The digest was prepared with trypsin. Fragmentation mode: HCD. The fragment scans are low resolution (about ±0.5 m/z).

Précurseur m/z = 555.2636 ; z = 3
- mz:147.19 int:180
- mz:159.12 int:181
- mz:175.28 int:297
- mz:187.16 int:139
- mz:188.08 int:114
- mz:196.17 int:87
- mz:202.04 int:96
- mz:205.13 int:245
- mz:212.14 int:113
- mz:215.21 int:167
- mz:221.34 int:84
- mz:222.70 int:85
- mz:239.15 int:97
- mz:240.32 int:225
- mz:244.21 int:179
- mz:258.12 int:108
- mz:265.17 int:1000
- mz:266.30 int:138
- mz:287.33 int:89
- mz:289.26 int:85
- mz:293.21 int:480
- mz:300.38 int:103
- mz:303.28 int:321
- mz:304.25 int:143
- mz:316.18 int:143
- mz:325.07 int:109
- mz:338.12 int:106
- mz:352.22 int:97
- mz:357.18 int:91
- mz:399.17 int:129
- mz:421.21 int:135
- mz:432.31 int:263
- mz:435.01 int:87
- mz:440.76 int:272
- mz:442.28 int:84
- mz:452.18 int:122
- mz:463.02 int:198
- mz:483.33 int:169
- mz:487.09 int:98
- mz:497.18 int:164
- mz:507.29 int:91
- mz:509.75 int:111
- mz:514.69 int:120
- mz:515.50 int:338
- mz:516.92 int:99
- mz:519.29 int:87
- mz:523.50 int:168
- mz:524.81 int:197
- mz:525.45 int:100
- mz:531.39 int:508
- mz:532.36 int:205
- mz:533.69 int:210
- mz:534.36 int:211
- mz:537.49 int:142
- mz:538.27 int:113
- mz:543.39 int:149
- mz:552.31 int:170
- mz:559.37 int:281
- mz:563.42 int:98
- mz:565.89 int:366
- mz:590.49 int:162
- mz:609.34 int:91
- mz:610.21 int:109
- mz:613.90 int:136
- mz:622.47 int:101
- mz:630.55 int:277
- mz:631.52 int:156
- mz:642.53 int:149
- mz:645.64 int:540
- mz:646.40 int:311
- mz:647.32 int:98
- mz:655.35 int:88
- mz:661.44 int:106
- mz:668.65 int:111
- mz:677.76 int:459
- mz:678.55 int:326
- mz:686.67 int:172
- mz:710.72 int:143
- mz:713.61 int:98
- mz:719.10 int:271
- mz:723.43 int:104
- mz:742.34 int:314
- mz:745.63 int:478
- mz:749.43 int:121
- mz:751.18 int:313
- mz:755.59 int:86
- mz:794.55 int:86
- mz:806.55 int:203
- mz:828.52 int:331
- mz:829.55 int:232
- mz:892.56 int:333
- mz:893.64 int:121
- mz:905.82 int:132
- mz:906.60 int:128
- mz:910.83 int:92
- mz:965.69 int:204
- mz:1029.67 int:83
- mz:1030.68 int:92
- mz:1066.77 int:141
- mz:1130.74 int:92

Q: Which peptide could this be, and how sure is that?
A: YEQLTHM(+15.99)DVVEQR
ID confidence: 0.99

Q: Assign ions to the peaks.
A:
* 265.17 = a2
* 531.39 = y4
* 293.21 = b2
* 745.63 = b12++
* 565.89 = y9++
* 515.50 = y8++
* 892.56 = y7
* 303.28 = y2
* 751.18 = y12++
* 175.28 = y1
* 630.55 = y5
* 432.31 = y3
* 534.36 = b4
* 532.36 = y4 iso1
* 686.67 = y11++
* 421.21 = b3
* 893.64 = y7 iso1
* 622.47 = y10++
* 1029.67 = y8